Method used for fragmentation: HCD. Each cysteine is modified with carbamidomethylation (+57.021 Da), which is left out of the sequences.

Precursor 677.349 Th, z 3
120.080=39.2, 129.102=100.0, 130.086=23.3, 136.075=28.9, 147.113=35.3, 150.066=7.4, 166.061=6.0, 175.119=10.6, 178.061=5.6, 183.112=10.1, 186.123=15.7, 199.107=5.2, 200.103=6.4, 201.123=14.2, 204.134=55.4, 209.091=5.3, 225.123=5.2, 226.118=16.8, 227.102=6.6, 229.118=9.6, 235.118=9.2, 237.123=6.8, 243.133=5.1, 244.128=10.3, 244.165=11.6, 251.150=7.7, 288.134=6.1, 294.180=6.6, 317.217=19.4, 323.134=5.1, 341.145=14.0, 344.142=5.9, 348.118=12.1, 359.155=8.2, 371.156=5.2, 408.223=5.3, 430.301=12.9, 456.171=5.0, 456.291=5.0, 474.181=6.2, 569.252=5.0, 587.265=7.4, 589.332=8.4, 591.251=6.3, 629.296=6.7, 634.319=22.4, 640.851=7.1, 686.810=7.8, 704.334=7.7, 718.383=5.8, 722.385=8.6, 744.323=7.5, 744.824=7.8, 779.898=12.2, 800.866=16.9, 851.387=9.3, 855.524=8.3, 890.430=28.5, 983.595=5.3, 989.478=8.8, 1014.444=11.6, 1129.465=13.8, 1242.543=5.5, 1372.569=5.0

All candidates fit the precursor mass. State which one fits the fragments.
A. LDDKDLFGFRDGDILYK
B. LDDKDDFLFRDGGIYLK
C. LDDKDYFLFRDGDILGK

Option C. The b and y ions that match come to 6 for A, 6 for B and 11 for C.

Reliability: very high, 99%
Interpreted peaks: 120.080 -> imm F | 129.102 -> y1-H2O | 130.086 -> y1-NH3 | 136.075 -> imm Y | 147.113 -> y1 | 186.123 -> y2-H2O | 201.123 -> a2 | 204.134 -> y2 | 229.118 -> b2 | 317.217 -> y3 | 344.142 -> b3 | 359.155 -> int(DDK) | 430.301 -> y4 | 474.181 -> int(DDKD) | 569.252 -> b5-H2O | 587.265 -> b5 | 640.851 -> y11(2+) | 722.385 -> y12(2+) | 779.898 -> y13(2+) | 800.866 -> b13(2+)